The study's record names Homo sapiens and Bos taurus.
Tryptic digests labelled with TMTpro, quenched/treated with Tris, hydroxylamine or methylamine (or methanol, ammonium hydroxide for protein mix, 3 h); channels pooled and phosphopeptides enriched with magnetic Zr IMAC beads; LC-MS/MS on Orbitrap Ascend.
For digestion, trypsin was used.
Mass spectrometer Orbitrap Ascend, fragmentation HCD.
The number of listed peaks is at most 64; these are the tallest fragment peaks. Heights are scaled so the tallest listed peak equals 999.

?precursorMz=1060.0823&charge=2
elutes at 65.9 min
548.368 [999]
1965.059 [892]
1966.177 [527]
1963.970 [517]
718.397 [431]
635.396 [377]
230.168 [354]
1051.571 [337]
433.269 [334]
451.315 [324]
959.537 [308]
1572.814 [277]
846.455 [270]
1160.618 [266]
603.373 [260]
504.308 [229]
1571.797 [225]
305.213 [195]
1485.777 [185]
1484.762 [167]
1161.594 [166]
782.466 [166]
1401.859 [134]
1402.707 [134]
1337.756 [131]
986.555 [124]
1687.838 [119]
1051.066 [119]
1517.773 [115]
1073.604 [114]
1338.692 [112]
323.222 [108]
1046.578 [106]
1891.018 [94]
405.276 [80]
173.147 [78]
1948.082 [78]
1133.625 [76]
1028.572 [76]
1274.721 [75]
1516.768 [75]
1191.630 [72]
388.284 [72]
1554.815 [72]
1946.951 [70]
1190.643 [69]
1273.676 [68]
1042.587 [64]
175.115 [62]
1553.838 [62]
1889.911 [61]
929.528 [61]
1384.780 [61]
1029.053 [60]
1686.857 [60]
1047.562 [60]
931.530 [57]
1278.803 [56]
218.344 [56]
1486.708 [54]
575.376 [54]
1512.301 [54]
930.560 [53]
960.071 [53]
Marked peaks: 451.315 [y1]; 548.368 [y2]; 635.396 [y3]; 782.466 [y4]; 929.528 [y5]; 986.555 [y6]; 1073.604 [y7]; 1160.618 [y8]; 1273.676 [y9]; 1516.768 [y11]; 1686.857 [y13]; 433.269 [b1]; 504.308 [b2]; 603.373 [b3]; 718.397 [b4]; 846.455 [b5]; 959.537 [b6]; 1046.578 [b7]; 1190.643 [b9]; 1484.762 [b11]; 1571.797 [b12]; 1028.572 [b7-H2O]; 405.276 [a1]; 575.376 [a3]; 1051.066 [p-H2O 2+]; 1051.571 [p-NH3 2+]; 305.213 [whole tag]; 1485.777 [b11 iso1]; 1517.773 [y11 iso1]
Shortlist:
- [TMTpro]-QAVDQISSGFFSPK[TMTpro] - 99%
Formula: C84[13C]14H153N19[15N]4O28 | Theoretical neutral mass: 2118.1607 Da | Precursor error: -5.0 ppm | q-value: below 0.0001 | Protein match: Glycogen phosphorylase, brain form (PYGB, P11216) | Residues: 741-754 | Organism: Homo sapiens | Observed mass: 2118.150 Da | Order not shown by the fragments: none